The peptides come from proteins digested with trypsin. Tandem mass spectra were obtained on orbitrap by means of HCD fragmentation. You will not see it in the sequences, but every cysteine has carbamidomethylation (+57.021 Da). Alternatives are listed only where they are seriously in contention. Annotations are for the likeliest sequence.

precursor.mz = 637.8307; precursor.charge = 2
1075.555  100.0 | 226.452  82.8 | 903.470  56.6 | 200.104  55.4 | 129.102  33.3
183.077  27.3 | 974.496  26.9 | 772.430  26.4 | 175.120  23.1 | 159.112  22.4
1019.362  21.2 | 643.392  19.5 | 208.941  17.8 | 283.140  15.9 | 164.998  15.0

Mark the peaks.
175.120 [y1]; 643.392 [y5]; 772.430 [y6]; 903.470 [y7]; 974.496 [y8]; 1075.555 [y9]; 200.104 [b2]; 183.077 [b2-17]; 283.140 [b3-18]

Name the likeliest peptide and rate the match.
AQTAMENLLQR [high, 99%]

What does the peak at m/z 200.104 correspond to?
The ion observed at m/z 200.104 is b2. It represents the first 2 residues (AQ), charge 1+.

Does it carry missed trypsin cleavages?
None were missed.

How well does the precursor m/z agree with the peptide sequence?
Calculated m/z 637.8297 implies an error of +1.5 ppm.